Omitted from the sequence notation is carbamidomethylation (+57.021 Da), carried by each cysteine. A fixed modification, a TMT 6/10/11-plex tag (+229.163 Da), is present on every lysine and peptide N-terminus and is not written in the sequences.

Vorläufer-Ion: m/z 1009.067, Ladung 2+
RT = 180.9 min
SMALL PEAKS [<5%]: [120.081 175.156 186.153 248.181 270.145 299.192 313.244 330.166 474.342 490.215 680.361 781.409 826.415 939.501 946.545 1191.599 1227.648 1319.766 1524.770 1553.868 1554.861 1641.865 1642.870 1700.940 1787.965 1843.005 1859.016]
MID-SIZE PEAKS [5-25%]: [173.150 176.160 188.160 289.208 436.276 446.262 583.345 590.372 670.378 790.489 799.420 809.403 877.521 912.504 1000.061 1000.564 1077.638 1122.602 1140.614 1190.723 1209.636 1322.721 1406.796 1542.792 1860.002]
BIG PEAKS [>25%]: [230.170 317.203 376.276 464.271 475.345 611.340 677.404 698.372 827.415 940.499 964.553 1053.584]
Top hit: SFFSEIISSISDVK, very high
Elemental formula: C87[13C]8H151N17[15N]2O28
Calculated monoisotopic mass: 2016.1185 Da
Intensity explained: 93%
Bond coverage: 13 of 13
Observed mass: 2016.119 Da
Marked peaks: 376.276 (y1) | 475.345 (y2) | 590.372 (y3) | 677.404 (y4) | 790.489 (y5) | 877.521 (y6) | 964.553 (y7) | 1077.638 (y8) | 1190.723 (y9) | 1319.766 (y10) | 1406.796 (y11) | 1553.868 (y12) | 1700.940 (y13) | 317.203 (b1) | 464.271 (b2) | 611.340 (b3) | 698.372 (b4) | 827.415 (b5) | 940.499 (b6) | 1053.584 (b7) | 1140.614 (b8) | 1227.648 (b9) | 1542.792 (b12) | 1641.865 (b13) | 946.545 (y7-H2O) | 446.262 (b2-H2O) | 680.361 (b4-H2O) | 809.403 (b5-H2O) | 1122.602 (b8-H2O) | 1209.636 (b9-H2O) | 1322.721 (b10-H2O) | 1524.770 (b12-H2O) | 289.208 (a1) | 436.276 (a2) | 583.345 (a3) | 670.378 (a4) | 799.420 (a5) | 912.504 (a6) | 1000.061 (precursor-H2O 2+) | 1000.564 (precursor-NH3 2+) | 330.166 (SEI internal) | 120.081 (imm. F) | 230.170 (whole tag) | 1554.861 (y12 isotope) | 1642.870 (b13 isotope)

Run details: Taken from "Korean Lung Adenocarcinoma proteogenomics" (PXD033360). The specimen is from Homo sapiens. Proteins were digested with trypsin. Data were collected with HCD fragmentation on Q Exactive.